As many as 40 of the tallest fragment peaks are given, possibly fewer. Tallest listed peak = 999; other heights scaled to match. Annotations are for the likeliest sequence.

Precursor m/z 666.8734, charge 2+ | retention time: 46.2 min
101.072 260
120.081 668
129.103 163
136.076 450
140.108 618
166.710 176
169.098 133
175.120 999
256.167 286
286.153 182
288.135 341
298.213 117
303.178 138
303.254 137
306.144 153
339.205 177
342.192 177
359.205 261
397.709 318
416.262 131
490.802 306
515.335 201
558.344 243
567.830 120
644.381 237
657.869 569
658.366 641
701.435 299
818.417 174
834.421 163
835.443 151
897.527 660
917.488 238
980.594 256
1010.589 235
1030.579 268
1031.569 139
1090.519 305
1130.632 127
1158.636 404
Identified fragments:
175.120 → y1
303.178 → y2
416.262 → y3
515.335 → y4
644.381 → y5
306.144 → b3
818.417 → b7
917.488 → b8
1030.579 → b9
1158.636 → b10
286.153 → y2-NH3
1010.589 → y8-NH3
288.135 → b3-H2O
1130.632 → a10
657.869 → prec-H2O++
658.366 → prec-NH3++
101.072 → immonium Q
120.081 → immonium F
ID: ASFLNREVLQR (confident)
Elemental formula: C58H97N19O17; Precursor mass error: +0.9 ppm; Share of listed intensity explained: 51%; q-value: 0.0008; Source protein: Xaa-Pro dipeptidase (PEPD, P12955); Location: 432-442; Order taken from the database: A1-F3, L4-R6

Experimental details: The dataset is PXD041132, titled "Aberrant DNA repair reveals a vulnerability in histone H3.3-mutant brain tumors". The sample is from Homo sapiens. Experimental condition: strain: U2OS; material: cells (histone gel bands from total extract). Digested with trypsin. Spectra were acquired by HCD fragmentation; the instrument was Q Exactive HF.